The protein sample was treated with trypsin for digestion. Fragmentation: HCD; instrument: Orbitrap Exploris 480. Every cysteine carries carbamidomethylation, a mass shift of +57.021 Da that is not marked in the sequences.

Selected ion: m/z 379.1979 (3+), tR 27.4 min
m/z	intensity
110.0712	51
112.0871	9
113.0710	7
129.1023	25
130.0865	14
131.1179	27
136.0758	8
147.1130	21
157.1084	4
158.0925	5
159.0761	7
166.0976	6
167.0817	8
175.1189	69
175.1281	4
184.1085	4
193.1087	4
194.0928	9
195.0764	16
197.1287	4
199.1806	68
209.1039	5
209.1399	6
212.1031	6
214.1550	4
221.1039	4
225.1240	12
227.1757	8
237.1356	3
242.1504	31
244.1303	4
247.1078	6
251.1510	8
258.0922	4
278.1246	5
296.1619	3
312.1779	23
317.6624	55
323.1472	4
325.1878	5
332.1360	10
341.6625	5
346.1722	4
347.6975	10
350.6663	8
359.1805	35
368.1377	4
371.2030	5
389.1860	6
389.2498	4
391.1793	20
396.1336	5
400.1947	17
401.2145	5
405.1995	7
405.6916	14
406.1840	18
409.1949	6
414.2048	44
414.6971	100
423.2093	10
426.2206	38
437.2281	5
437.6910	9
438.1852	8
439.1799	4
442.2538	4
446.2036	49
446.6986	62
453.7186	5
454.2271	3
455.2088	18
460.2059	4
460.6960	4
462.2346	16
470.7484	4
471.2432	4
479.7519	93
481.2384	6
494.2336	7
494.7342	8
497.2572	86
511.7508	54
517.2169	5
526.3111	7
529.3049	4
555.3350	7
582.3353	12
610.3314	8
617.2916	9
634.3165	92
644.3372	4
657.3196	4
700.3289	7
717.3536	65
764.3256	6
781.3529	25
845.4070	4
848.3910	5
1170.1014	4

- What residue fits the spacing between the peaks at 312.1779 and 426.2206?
  The gap is 114.0427, which matches asparagine (N), residue mass 114.0429.

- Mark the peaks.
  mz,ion
110.0712,immonium H
112.0871,immonium R-17
157.1084,y1-18
158.0925,y1-17
175.1189,y1
199.1806,a2
209.1039,int(HA)
214.1550,int(LQ-28)
227.1757,b2
242.1504,int(LQ)
312.1779,y2
317.6624,y5(2+)
323.1472,int(HAN)
359.1805,y6-64(2+)
389.1860,int(LQM[Oxidation])
391.1793,y6(2+)
409.1949,y3-17
423.2093,y7-64(2+)
426.2206,y3
446.6986,y7-17(2+)
455.2088,y7(2+)
460.2059,int(HANH)
479.7519,y8-64(2+)
481.2384,b8(2+)
497.2572,y4
511.7508,y8(2+)
617.2916,y5-17
634.3165,y5
717.3536,y6-64
764.3256,y6-17
781.3529,y6
845.4070,y7-64

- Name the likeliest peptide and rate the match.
  ILQM[Oxidation]HANHR (99%)

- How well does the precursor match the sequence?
  Theoretical m/z 379.1978; mass error +0.2 ppm.

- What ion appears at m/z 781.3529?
  Ion: y6. m/z: 781.3529. Corresponds to the last 6 residues (MHANHR), charge 1+.